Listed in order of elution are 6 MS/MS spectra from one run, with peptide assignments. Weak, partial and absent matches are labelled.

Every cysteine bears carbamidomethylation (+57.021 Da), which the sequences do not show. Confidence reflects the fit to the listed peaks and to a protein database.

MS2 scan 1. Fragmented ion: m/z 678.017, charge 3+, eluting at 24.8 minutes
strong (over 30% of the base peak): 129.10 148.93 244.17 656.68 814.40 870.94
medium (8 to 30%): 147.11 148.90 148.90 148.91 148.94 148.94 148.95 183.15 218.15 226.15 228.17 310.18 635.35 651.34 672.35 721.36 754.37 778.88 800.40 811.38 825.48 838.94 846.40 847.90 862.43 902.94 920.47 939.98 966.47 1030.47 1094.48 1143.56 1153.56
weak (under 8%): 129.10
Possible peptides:
  KVLADGGALIM[Dioxidation]MSHM[Oxidation]GKPK | 0.20
  KVLADGGALIMM[Dioxidation]SHM[Oxidation]GKPK | 0.20
Too few site-determining ions to place the modification firmly.
Assignments, assuming the first: 129.10: y1-H2O+ | 244.17: y2+ | 656.68: p-CH4SO+++ | 814.40: y16-CH4SO++ | 870.94: y17-CH4SO++ | 902.94: y17++ | 825.48: b9+ | 147.11: y1+ | 1030.47: y9-CH4SO+ | 228.17: b2+ | 672.35: p-NH3+++ | 1094.48: y9+ | 846.40: y16++ | 226.15: y2-H2O+ | 1143.56: y10-CH4SO+ | 800.40: y7+

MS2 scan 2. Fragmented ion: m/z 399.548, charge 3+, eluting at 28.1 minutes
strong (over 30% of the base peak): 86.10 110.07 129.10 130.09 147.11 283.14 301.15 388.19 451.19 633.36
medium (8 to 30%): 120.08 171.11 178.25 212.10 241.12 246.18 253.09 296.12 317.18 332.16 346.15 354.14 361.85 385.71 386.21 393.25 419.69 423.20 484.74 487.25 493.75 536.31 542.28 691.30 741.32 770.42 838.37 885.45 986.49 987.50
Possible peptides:
  IPTDHPE[Methyl]FVK | 0.90
Modifications: methylation on E7
Species: Prevotella intermedia
Residues whose order the peaks leave open: none
Assignments: 86.10: Imm-L/I | 633.36: y5+ | 147.11: y1+ | 129.10: y1-H2O+ | 130.09: y1-NH3+ | 388.19: int(PE[Methyl]F) | 110.07: Imm-H | 451.19: int(PTDH) | 542.28: y9++ | 493.75: y8++ | 317.18: y5++ | 120.08: Imm-F | 354.14: int(TDH) | 885.45: y7+ | 361.85: y9+++ | 487.25: int(PE[Methyl]FV) | 987.50: y8+ isotope | 241.12: int(PE[Methyl]) | 770.42: y6+ | 986.49: y8+ | 253.09: int(DH) | 536.31: y4+ | 691.30: int(PTDHPE[Methyl]) | 393.25: y3+ | 385.71: y6++ | 484.74: y8-H2O++ | 246.18: y2+

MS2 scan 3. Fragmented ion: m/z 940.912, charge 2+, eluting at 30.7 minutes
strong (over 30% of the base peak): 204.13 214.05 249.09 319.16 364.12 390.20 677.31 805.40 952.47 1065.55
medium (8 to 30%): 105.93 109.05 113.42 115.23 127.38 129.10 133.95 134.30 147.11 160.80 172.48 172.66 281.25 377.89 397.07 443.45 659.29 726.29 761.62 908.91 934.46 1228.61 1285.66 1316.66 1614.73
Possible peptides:
  TM[Oxidation]DSDSYLFKGETAN[Deamidated]GK | 0.99
Modifications: oxidation on M2 and deamidation on N15
Species: Prevotella intermedia
Residues whose order the peaks leave open: T1-M2, S4-S6, G11-T13
Assignments: 204.13: y2+ | 319.16: y3+ | 677.31: y7+ | 952.47: y9+ | 805.40: y8+ | 249.09: b2+ | 1065.55: y10+ | 364.12: b3+ | 390.20: y4+ | 129.10: y1-H2O+ | 908.91: p-CH4SO++ | 1228.61: y11+ | 1614.73: y15-H2O+ | 934.46: y9-H2O+ | 659.29: y7-H2O+ | 147.11: y1+

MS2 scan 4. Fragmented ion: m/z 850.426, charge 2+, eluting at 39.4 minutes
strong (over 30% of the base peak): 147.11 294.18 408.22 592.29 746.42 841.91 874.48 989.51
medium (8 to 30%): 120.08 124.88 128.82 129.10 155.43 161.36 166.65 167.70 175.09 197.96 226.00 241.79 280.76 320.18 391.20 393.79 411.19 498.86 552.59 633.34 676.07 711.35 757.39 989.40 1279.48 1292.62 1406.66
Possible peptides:
  RIEAYLQDTW[Oxidation]NFK | 0.75
Assignments: 989.51: b8+ | 841.91: p-NH3++ | 746.42: b6+ | 592.29: y4-H2O+ | 294.18: y2+ | 147.11: y1+ | 874.48: b7+ | 408.22: y3+ | 1406.66: b11+ | 711.35: y5+ | 1292.62: b10+ | 129.10: y1-H2O+ | 633.34: b5+ | 120.08: Imm-F

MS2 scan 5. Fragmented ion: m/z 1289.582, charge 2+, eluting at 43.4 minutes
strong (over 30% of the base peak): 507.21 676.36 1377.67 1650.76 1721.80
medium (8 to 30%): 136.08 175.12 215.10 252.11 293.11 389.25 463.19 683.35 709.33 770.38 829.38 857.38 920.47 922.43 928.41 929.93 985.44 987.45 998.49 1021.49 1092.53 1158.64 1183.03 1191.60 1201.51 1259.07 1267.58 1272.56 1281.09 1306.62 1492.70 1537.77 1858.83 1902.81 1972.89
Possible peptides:
  [Delta:H(2)C(2)]-ASYEVNHTGTDADVAVMDGTELTR | 0.50
Assignments: 676.36: y6+ | 1650.76: y16+ | 1377.67: y13+ | 1191.60: y11+ | 1281.09: p-NH3++ | 1492.70: y14+ | 1092.53: y10+ | 928.41: b8+ | 922.43: y8+ | 175.12: y1+ | 1306.62: y12+ | 1021.49: y9+ | 1201.51: b11+ | 293.11: int(YE) | 215.10: int(DV) | 1902.81: b18+ | 389.25: y3+ | 1272.56: b12+ | 985.44: b9+ | 252.11: int(NH) | 136.08: Imm-Y

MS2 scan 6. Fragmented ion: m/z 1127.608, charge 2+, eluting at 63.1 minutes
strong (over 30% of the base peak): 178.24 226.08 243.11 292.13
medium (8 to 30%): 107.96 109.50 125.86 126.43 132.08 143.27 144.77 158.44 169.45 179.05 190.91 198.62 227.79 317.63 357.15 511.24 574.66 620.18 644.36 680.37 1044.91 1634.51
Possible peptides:
  NQNPIITLETADKQLLGLIC | 0.90
Modifications: only the fixed ones
Species: Prevotella intermedia
Residues whose order the peaks leave open: N1-Q2, P4-I6, T7-L18
Assignments: 243.11: b2+ | 226.08: b2-NH3+ | 292.13: y2+ | 179.05: y1+ | 357.15: b3+ | 680.37: b6+

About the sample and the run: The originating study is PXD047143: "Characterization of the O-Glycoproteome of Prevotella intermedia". Origin (species): Prevotella intermedia ATCC 25611 = DSM 20706. Conditions of this sample: strain: ATCC 25611. Peptides were produced with trypsin as the protease. Tandem mass spectra were obtained on Orbitrap Fusion Lumos.